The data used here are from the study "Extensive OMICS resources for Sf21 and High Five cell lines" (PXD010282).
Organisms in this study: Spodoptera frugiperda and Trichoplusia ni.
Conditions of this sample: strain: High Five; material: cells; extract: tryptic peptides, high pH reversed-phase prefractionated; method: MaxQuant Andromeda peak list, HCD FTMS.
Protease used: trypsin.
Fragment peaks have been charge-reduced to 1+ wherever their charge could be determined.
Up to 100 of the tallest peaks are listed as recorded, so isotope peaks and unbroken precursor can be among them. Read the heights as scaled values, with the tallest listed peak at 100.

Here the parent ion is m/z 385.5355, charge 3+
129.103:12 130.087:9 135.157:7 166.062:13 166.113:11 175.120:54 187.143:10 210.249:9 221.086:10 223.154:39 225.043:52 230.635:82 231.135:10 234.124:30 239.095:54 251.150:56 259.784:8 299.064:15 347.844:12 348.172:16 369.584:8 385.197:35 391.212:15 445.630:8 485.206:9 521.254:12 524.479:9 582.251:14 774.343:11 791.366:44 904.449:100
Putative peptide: LHLSEDERR
Certainty: firm
Other contenders: none close
Modified residues: none; Backbone bonds with an ion: 6 of 8; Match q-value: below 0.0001; Species: Trichoplusia ni; Measured neutral mass: 1153.585 Da; Order not shown by the fragments: S4-D6
Labelled peaks: 166.113: y2(2+); 175.120: y1; 223.154: a2; 230.635: y3(2+); 231.135: y3(2+) 13C; 251.150: b2; 348.172: b6(2+); 521.254: y8(2+); 774.343: y6-NH3; 791.366: y6; 904.449: y7